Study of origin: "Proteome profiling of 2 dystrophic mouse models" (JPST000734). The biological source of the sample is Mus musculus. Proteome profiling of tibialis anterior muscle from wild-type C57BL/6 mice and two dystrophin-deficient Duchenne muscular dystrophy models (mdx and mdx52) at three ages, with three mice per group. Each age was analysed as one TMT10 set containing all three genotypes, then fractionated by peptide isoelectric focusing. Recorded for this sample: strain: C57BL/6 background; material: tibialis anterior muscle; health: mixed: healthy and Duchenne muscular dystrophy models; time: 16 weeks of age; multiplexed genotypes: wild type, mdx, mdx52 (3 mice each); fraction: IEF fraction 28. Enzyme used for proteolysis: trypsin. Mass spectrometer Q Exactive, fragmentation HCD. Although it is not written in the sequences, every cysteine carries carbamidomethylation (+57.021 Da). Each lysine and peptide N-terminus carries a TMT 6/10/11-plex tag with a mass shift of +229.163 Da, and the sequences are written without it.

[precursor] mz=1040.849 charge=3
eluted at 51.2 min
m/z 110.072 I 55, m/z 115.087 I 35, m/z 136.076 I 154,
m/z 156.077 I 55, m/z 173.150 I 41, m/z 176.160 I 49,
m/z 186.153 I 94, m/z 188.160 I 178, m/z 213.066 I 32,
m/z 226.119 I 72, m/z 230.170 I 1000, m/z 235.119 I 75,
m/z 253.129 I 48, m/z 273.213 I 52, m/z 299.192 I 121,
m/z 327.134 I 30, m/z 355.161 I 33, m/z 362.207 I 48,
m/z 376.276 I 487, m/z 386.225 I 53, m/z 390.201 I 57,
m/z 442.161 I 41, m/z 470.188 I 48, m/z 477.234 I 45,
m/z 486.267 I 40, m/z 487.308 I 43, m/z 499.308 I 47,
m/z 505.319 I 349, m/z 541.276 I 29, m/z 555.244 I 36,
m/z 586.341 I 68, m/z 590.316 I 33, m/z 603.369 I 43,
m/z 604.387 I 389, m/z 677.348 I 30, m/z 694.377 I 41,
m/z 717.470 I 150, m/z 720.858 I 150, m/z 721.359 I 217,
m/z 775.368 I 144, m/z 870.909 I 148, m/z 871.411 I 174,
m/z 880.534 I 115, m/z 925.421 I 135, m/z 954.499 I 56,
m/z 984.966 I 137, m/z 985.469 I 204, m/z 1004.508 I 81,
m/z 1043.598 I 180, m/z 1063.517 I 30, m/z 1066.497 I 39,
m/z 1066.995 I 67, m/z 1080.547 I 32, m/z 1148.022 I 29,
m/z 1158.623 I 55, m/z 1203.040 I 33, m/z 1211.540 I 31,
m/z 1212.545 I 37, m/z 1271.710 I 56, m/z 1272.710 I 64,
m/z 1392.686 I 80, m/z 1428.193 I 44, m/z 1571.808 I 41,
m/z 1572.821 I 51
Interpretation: CSLSW[Trp->Kynurenin]GRPQEDGGADIDYYIVEK
Reliability: fairly confident
Calculated mass: 3119.5276 Da | Bonds covered: 14 of 22 | Protein match: Titin (Ttn, A2ASS6) | Location: 27689-27711 | Species: Mus musculus | Residues whose order the peaks leave open: W5-R7, P8-D11, G12-D15
Labelled peaks: Imm-Y at 136.076, tag ion at 230.170, int(PQE) at 355.161, a1 at 362.207, y1 at 376.276, b1 at 390.201, int(DYY) at 442.161, int(PQED) at 470.188, b2 at 477.234, y2-18 at 487.308, y2 at 505.319, int(IDYY) at 555.244, b3 at 590.316, y3 at 604.387, b4 at 677.348, y4 at 717.470, b11^2+ at 775.368, y5 at 880.534, b15^2+ at 925.421, y6 at 1043.598, b7-17 at 1063.517, b7 at 1080.547, y7 at 1158.623, y8 at 1271.710, y8 isotope at 1272.710, y12 at 1571.808, y12 isotope at 1572.821